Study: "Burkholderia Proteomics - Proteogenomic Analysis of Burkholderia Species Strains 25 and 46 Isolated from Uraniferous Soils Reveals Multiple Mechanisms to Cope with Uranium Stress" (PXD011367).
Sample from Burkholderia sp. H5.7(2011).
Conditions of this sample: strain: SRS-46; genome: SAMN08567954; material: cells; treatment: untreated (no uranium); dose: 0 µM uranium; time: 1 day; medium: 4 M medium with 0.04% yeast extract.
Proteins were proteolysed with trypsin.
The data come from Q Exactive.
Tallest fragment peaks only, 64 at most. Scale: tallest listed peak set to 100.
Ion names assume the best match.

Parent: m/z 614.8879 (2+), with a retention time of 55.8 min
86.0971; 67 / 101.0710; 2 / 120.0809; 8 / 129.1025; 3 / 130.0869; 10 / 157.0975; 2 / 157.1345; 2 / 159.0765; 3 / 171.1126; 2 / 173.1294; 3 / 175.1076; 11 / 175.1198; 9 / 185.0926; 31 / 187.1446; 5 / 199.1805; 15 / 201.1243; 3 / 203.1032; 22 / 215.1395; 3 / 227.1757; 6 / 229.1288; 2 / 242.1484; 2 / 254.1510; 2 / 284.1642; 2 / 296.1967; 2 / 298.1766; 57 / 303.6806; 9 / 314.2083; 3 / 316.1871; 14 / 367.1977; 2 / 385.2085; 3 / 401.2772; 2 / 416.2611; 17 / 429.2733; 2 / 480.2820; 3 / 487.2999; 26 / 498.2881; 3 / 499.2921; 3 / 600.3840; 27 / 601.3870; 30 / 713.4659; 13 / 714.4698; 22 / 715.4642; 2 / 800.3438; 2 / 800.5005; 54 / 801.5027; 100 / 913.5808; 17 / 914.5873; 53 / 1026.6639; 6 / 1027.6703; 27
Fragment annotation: 175.1198 y1 +R | 416.2611 y4 +GLA | 487.2999 y5 +A | 600.3840 y6 +L | 713.4659 y7 +I | 800.5005 y8 +S | 913.5808 y9 +I | 1026.6639 y10 +L | 203.1032 b2 +TT | 316.1871 b3 +L | 429.2733 b4 +I | 229.1288 y2-17 | 185.0926 b2-18 | 298.1766 b3-18 | 498.2881 b5-18 | 175.1076 a2 | 401.2772 a4 | 171.1126 internal GL | 173.1294 internal IS-28 | 187.1446 internal TL-28 | 199.1805 internal LI-28 | 201.1243 internal IS | 215.1395 internal TL | 227.1757 internal LI | 242.1484 internal LAG | 296.1967 internal LIS-18 | 314.2083 internal LIS | 86.0971 immonium L/I
Plausible peptides:
* TTLISILAGLAR: 0.99
PTMs: none
Formula: C55H101N15O16
Explained intensity: 59%
Cleavages seen: 8 of 11
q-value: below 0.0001
Measured neutral mass: 1227.761 Da
Residues whose order the peaks leave open: G9-A11